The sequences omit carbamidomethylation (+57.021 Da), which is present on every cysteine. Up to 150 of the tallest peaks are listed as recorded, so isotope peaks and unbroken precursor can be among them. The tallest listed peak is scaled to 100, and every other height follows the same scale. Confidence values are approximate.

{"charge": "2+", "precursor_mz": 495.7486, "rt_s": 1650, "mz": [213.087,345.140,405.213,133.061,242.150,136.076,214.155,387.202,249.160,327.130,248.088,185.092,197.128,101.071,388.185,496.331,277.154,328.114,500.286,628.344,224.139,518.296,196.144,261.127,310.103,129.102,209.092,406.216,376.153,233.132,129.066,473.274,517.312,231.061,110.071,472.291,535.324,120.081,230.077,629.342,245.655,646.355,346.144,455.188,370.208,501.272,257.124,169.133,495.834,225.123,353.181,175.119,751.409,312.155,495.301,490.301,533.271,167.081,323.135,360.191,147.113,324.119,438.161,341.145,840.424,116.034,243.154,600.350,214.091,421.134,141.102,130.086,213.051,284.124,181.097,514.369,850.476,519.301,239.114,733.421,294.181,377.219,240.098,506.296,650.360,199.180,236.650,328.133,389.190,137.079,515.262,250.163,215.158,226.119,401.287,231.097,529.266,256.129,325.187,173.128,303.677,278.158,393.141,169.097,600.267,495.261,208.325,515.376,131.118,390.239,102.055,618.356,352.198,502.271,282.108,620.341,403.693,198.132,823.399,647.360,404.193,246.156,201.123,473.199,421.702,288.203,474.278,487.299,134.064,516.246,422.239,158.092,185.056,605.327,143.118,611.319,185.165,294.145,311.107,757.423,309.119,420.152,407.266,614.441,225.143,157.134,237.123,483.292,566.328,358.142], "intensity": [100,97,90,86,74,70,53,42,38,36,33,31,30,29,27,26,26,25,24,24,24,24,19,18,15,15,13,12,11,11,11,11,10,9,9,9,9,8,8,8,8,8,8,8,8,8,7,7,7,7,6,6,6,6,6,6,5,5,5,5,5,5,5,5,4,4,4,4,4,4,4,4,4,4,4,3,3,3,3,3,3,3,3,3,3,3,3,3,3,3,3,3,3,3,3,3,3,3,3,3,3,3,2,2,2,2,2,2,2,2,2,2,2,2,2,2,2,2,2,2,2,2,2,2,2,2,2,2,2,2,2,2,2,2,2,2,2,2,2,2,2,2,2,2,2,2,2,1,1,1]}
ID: QIYIQPDN
Reliability: near certain
Chemical formula: C44H67N11O15; Calculated mass: 989.4818 Da; Precursor error: +0.8 ppm; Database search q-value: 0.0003; From protein: Isoform 2 of F-actin-capping protein subunit beta (CAPZB, P47756-1); Residues: 270-277; Observed mass: 989.483 Da; Order taken from the database: Q1-I2
Fragment ions: a(1) 101.07; y(1)-NH3 116.03; y(1) 133.06; y(1) iso1 134.06; immonium Y 136.08; immonium Y iso1 137.08; PD-CO internal 185.09; PD internal 213.09; PD internal iso1 214.09; a(2) 214.16; a(2) iso1 215.16; b(2)-H2O 224.14; b(2)-NH3 225.12; b(2)-H2O iso1 225.14; QP internal 226.12; y(2)-H2O 230.08; y(2)-NH3 231.06; b(2) 242.15; b(2) iso1 243.15; y(2) 248.09; IY-CO internal 249.16; IY-CO internal iso1 250.16; IY internal 277.15; IY internal iso1 278.16; y(3)-H2O 327.13; y(3)-NH3 328.11; y(3)-H2O iso1 328.13; QPD internal 341.15; y(3) 345.14; y(3) iso1 346.14; a(3) 377.22; b(3)-H2O 387.20; b(3)-NH3 388.19; b(3)-NH3 iso1 389.19; IYI internal 390.24; b(3) 405.21; b(3) iso1 406.22; y(4)-H2O 455.19; y(4) 473.20; a(4) 490.30; b(4)-H2O 500.29; b(4)-NH3 501.27; b(4)-NH3 iso1 502.27; b(4) 518.30; b(4) iso1 519.30; a(5) 618.36; b(5)-H2O 628.34; b(5)-H2O iso1 629.34; b(5) 646.36; b(5) iso1 647.36; b(7)-H2O 840.42

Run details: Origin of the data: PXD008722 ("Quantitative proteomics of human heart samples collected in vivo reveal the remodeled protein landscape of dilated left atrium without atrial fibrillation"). Organism of origin: Homo sapiens. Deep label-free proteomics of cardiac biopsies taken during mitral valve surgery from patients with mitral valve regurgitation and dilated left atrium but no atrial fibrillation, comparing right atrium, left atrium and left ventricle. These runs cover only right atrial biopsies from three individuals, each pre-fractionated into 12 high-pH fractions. The sample: material: right atrium biopsy; clinical group: mitral valve regurgitation; fraction: 6. Digestion was done with trypsin. Recorded with HCD fragmentation (instrument: Q Exactive).